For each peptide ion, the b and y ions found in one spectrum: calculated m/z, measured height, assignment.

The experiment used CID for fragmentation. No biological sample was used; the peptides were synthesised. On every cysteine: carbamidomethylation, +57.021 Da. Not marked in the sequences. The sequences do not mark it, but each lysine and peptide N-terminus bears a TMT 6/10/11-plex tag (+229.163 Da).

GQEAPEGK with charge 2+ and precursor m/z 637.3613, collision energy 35
659.3926 = 100 [y4]
615.3300 = 99 [b4]
544.2928 = 90 [b3]
433.2972 = 70 [y2]
730.4297 = 66 [y5]
841.4253 = 47 [b6]
859.4723 = 18 [y6]
415.2502 = 17 [b2]
376.2757 = 9 [y1]
987.5308 = 7 [y7]
287.1917 = 6 [b1]
562.3398 = 6 [y3]
712.3827 = 6 [b5]
898.4468 = 3 [b7]
494.2691 = 2 [y7 2+]
330.1999 = 1 [y4 2+]
430.2398 = 1 [y6 2+]

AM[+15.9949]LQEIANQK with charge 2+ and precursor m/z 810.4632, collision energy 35
660.3632 = 100 [y9 2+]
689.4144 = 100 [y4]
931.5410 = 78 [y6]
376.2757 = 52 [y1]
1059.5996 = 43 [y7]
618.3773 = 40 [y3]
504.3343 = 34 [y2]
1319.7190 = 34 [y9]
818.4280 = 29 [b5]
1116.5920 = 22 [b8]
1172.6836 = 20 [y8]
1002.5491 = 17 [b7]
1244.6506 = 17 [b9]
301.2073 = 16 [b1]
448.2427 = 16 [b2]
561.3268 = 15 [b3]
401.7528 = 2 [y5 2+]

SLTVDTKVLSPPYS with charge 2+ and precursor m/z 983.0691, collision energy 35
751.9633 = 100 [b10 2+]
1502.9194 = 80 [b10]
463.2187 = 65 [y4]
708.4473 = 62 [b9 2+]
745.4293 = 42 [b5]
930.5478 = 35 [b13 2+]
651.9053 = 34 [b8 2+]
1415.8873 = 27 [b9]
1220.7089 = 24 [y9]
602.3711 = 22 [b7 2+]
1302.8033 = 14 [b8]
800.4897 = 11 [b11 2+]
1203.7349 = 10 [b7]
366.1660 = 6 [y3]
550.2507 = 6 [y5]
630.4024 = 6 [b4]
1335.7357 = 6 [y10]
531.3340 = 5 [b3]
849.0161 = 5 [b12 2+]
430.2863 = 4 [b2]
317.2022 = 3 [b1]
846.4770 = 3 [b6]
1119.6611 = 3 [y8]
1434.8042 = 3 [y11]
1535.8518 = 3 [y12]
1648.9359 = 1 [y13]

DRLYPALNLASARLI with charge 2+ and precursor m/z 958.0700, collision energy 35
785.9750 = 100 [y14 2+]
892.5226 = 32 [b14 2+]
835.9806 = 25 [b13 2+]
472.3242 = 24 [y4]
586.8349 = 19 [b8 2+]
1138.6942 = 14 [y11]
777.4457 = 13 [b4]
614.3823 = 10 [b3]
678.8955 = 10 [b10 2+]
743.4774 = 9 [y7]
857.5203 = 9 [y8]
1301.7576 = 9 [y12]
643.3770 = 8 [b9 2+]
722.4115 = 8 [b11 2+]
757.9301 = 8 [b12 2+]
1414.8417 = 8 [y13]
501.2982 = 6 [b2]
529.8134 = 6 [b7 2+]
345.1971 = 5 [b1]
559.3562 = 4 [y5]
1570.9427 = 4 [y14]
372.2423 = 3 [y7 2+]
630.3933 = 3 [y6]
1041.6415 = 3 [y10]
1058.6196 = 3 [b7]
1356.7837 = 3 [b10]
1514.8528 = 3 [b12]
401.2871 = 1 [y3]
429.2638 = 1 [y8 2+]
485.8058 = 1 [y9 2+]
1172.6625 = 1 [b8]
1285.7466 = 1 [b9]
1443.8157 = 1 [b11]

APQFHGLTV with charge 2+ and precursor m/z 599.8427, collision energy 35
490.7794 = 100 [b7 2+]
541.3032 = 59 [b8 2+]
434.2374 = 48 [b6 2+]
405.7266 = 23 [b5 2+]
673.3668 = 18 [y6]
810.4460 = 13 [b5]
526.2984 = 11 [y5]
301.2073 = 3 [b1]
898.4781 = 3 [y8]
219.1339 = 2 [y2]
867.4675 = 2 [b6]
980.5515 = 1 [b7]

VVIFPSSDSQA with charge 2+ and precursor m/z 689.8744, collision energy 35
541.3911 = 100 [b3]
838.3577 = 28 [y8]
428.3070 = 14 [b2]
872.5443 = 12 [b6]
329.2386 = 8 [b1]
1074.6033 = 8 [b8]
1161.6353 = 8 [b9]
959.5764 = 7 [b7]
594.2366 = 4 [y6]
951.4418 = 4 [y9]
507.2045 = 3 [y5]
218.1135 = 2 [y2]
305.1456 = 2 [y3]
420.1725 = 2 [y4]
785.5123 = 2 [b5]
1050.5103 = 2 [y10]

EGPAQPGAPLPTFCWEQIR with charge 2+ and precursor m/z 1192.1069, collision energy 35
712.3827 = 100 [b5]
1671.8312 = 100 [y14]
1446.7198 = 58 [y11]
1236.5830 = 43 [y9]
937.4941 = 42 [b8]
1147.6309 = 37 [b10]
584.3242 = 23 [b4]
891.4141 = 21 [y6]
416.2343 = 13 [b2]
866.4570 = 13 [b7]
1013.0042 = 11 [y18 2+]
359.2128 = 9 [b1]
1139.5303 = 9 [y8]
1517.7570 = 9 [y12]
836.4193 = 6 [y14 2+]
1038.4825 = 6 [y7]
1574.7784 = 6 [y13]
1967.9523 = 6 [b16]
513.2870 = 4 [b3]
731.3835 = 4 [y5]
759.3821 = 3 [y12 2+]
1349.6671 = 3 [y10]
1799.8898 = 3 [y15]
545.3042 = 2 [y4]
723.8635 = 2 [y11 2+]
900.4485 = 2 [y15 2+]
1034.5469 = 2 [b9]
1345.7313 = 2 [b12]
1492.7998 = 2 [b13]
1838.9097 = 2 [b15]
809.4355 = 1 [b6]
1652.8304 = 1 [b14]

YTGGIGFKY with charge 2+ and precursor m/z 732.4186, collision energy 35
1071.6036 = 100 [y8]
641.8817 = 94 [b8 2+]
743.4290 = 68 [y4]
970.5559 = 63 [y7]
393.2336 = 47 [b1]
608.3242 = 36 [b4]
721.4082 = 34 [b5]
539.3391 = 31 [y2]
494.2812 = 25 [b2]
913.5345 = 25 [y6]
778.4297 = 24 [b6]
925.4981 = 22 [b7]
551.3027 = 17 [b3]
686.4075 = 16 [y3]
856.5130 = 16 [y5]

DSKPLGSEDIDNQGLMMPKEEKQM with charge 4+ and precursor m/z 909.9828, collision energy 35
694.3771 = 100 [b9 2+]
1011.5330 = 52 [y13 2+]
808.4326 = 45 [b11 2+]
1125.5885 = 35 [y15 2+]
674.3890 = 33 [y7 2+]
1014.5361 = 28 [b15 2+]
1347.7706 = 27 [y7]
739.9092 = 26 [y8 2+]
1080.0564 = 26 [b16 2+]
890.4822 = 24 [y11 2+]
1069.0464 = 24 [y14 2+]
958.5046 = 23 [b20 3+]
674.6910 = 20 [y13 3+]
1098.2446 = 19 [y23 3+]
957.9941 = 18 [b14 2+]
1145.5767 = 14 [b17 2+]
636.8636 = 13 [b8 2+]
805.4294 = 13 [y9 2+]
750.9191 = 11 [b10 2+]
865.4540 = 11 [b12 2+]
345.1971 = 9 [b1]
500.3156 = 9 [b5 2+]
635.3748 = 9 [y3]
929.4833 = 9 [b13 2+]
789.4871 = 8 [b3]
1001.5188 = 8 [b21 3+]
1183.1019 = 8 [y16 2+]
1424.7184 = 8 [y21 2+]
395.2472 = 7 [b3 2+]
764.4174 = 7 [y4]
861.9715 = 7 [y10 2+]
954.5115 = 7 [y12 2+]
1478.8112 = 7 [y8]
528.8263 = 6 [b6 2+]
1319.6500 = 6 [y19 2+]
572.3423 = 5 [b7 2+]
893.4600 = 5 [y5]
950.1480 = 4 [y21 3+]
1387.7469 = 4 [b9]
636.6768 = 3 [y12 3+]
999.6239 = 3 [b5]
1194.1030 = 3 [b18 2+]
1272.7200 = 3 [b8]
1291.1393 = 3 [y18 2+]
1609.8516 = 3 [y9]
432.2292 = 2 [b2]
625.8625 = 2 [y6 2+]
713.0334 = 2 [y14 3+]
832.0846 = 2 [y17 3+]
915.4904 = 2 [b19 3+]
1247.6233 = 2 [y17 2+]
1250.7179 = 2 [y6]
1615.8579 = 2 [b11]
443.7736 = 1 [b4 2+]
789.0704 = 1 [y16 3+]
880.1024 = 1 [y19 3+]
886.5399 = 1 [b4]
1056.6454 = 1 [b6]
1143.6774 = 1 [b7]
1163.2909 = 1 [b23 3+]
1376.1920 = 1 [y20 2+]
1500.8311 = 1 [b10]
1501.7745 = 1 [b21 2+]
1779.9572 = 1 [y11]

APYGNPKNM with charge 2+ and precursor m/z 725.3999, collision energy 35
1149.5924 = 100 [y8]
301.2073 = 33 [b1]
575.2999 = 29 [y8 2+]
718.4119 = 27 [y4]
650.8743 = 24 [b8 2+]
593.8528 = 20 [b7 2+]
889.4763 = 14 [y6]
732.3878 = 10 [b5]
561.3234 = 6 [b3]
618.3448 = 6 [b4]
832.4548 = 6 [y5]
1052.5397 = 5 [y7]
621.3591 = 3 [y3]
398.2601 = 2 [b2]
526.7734 = 2 [y7 2+]
359.7096 = 1 [y4 2+]
829.4406 = 1 [b6]

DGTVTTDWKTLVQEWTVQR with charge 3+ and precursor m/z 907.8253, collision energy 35
919.4570 = 100 [b7]
1017.0514 = 46 [b14 2+]
689.3729 = 44 [y5]
1189.1393 = 39 [y18 2+]
838.9666 = 38 [b11 2+]
731.9008 = 36 [b9 2+]
888.5009 = 35 [b12 2+]
1259.6743 = 28 [y10]
946.4741 = 27 [y7]
952.5301 = 26 [b13 2+]
1045.5425 = 26 [y8]
1110.0911 = 23 [b15 2+]
782.4246 = 22 [b10 2+]
503.2663 = 21 [b3]
1274.1783 = 21 [b18 2+]
808.9697 = 20 [y11 2+]
818.4155 = 18 [y6]
1060.5706 = 15 [y15 2+]
1158.6266 = 14 [y9]
1160.6285 = 14 [y17 2+]
345.1971 = 13 [b1]
602.3347 = 13 [b4]
703.3824 = 10 [b5]
959.5228 = 9 [y13 2+]
1210.1492 = 9 [b17 2+]
1010.0467 = 8 [y14 2+]
402.2186 = 7 [b2]
804.4301 = 7 [b6]
1105.5364 = 4 [b8]
303.1775 = 2 [y2]
579.8170 = 2 [y9 2+]
1462.7942 = 2 [b9]
473.7407 = 1 [y7 2+]
630.3408 = 1 [y10 2+]
1616.9321 = 1 [y11]
1775.9944 = 1 [b12]
1803.0115 = 1 [y12]